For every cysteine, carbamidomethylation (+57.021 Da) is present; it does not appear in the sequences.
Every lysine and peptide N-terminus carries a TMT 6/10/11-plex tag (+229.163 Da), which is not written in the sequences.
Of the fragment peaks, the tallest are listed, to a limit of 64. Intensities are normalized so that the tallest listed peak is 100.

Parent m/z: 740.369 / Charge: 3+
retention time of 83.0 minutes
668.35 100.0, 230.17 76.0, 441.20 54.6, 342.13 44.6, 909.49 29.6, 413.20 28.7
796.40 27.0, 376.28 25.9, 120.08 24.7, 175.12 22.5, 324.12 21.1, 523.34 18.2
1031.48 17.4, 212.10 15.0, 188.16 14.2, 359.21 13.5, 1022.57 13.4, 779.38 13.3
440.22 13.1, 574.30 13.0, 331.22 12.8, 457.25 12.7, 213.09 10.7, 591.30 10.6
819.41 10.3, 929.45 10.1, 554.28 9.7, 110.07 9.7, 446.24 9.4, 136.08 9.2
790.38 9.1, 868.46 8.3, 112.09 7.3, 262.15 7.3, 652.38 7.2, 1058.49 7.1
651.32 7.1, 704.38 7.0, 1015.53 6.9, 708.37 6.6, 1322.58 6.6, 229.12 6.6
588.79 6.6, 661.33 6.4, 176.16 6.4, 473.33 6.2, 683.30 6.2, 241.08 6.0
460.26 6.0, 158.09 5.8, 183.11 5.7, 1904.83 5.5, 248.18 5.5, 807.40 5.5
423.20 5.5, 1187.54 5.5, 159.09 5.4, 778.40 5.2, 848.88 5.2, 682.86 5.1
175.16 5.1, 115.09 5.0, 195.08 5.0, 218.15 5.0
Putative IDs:
* ESQSEREEFESEFK	very strong
Share of listed intensity explained: 30%
Backbone bonds with an ion: 10 of 13
Protein: Serine/threonine-protein kinase MRCK alpha (CDC42BPA, Q5VT25)
Position in protein: 749-762
Measured neutral mass: 2218.085 Da
Residues the ladder does not order: R6-E8, E10-S11
Assignments: immonium R-NH3 at 112.09 | immonium F at 120.08 | cleaved tag at 230.17 | a(1) at 331.22 | b(1) at 359.21 | y(1) at 376.28 | b(2) at 446.24 | y(2) at 523.34 | b(3) at 574.30 | y(3) at 652.38 | b(4) at 661.33 | b(5) at 790.38 | b(12)^2 at 848.88 | y(5) at 868.46 | b(6)-NH3 at 929.45 | y(6) at 1015.53 | b(7)-NH3 at 1058.49 | b(8)-NH3 at 1187.54

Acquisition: Taxon: Homo sapiens. Experimental condition: strain: KKU-213; material: biliary tract cancer cells; extract: whole proteome. Proteins were proteolysed with trypsin. Acquisition instrument: Q Exactive.